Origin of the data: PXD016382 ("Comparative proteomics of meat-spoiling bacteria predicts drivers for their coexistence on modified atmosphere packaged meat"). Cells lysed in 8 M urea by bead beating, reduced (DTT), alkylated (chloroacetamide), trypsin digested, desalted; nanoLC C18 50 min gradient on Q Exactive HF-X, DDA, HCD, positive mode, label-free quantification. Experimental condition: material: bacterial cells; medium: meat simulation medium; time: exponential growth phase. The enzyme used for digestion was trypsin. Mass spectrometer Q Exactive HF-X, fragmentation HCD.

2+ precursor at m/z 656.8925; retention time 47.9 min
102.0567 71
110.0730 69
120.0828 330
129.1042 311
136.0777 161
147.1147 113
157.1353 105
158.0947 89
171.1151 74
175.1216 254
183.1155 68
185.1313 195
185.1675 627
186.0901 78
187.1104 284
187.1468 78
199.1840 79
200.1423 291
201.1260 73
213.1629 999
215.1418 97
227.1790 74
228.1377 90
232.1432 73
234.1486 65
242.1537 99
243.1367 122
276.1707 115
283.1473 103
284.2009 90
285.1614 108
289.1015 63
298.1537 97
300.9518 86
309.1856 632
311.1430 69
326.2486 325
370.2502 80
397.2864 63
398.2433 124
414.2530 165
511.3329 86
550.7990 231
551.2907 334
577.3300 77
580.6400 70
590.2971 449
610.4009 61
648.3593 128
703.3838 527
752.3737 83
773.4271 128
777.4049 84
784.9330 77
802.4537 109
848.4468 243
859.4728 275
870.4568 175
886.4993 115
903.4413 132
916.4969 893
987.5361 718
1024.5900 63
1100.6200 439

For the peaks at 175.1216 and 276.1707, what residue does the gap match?
Here the gap is 101.0491, a match for threonine (T) with its residue mass of 101.0477.

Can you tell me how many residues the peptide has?
13 residues.

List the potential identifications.
VLLAGGVIGQETR, 0.99

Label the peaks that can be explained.
102.0567 imm(E); 157.1353 int LA-28; 158.0947 y1-17; 171.1151 int IG; 175.1216 y1; 185.1313 int LA; 185.1675 a2; 186.0901 int GQ; 199.1840 int LL-28; 213.1629 b2; 227.1790 int LL; 242.1537 int LAG; 276.1707 y2; 285.1614 int AGGV; 326.2486 b3; 397.2864 b4; 398.2433 int VIGQ; 511.3329 b6; 590.2971 y5; 610.4009 b7; 703.3838 y6; 802.4537 y7; 859.4728 y8; 916.4969 y9; 987.5361 y10; 1100.6200 y11

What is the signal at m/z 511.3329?
m/z 511.3329 = b6; the first 6 residues (VLLAGG), charge 1+.

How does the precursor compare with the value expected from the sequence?
Against the calculated m/z of 656.8828, the error is +14.8 ppm.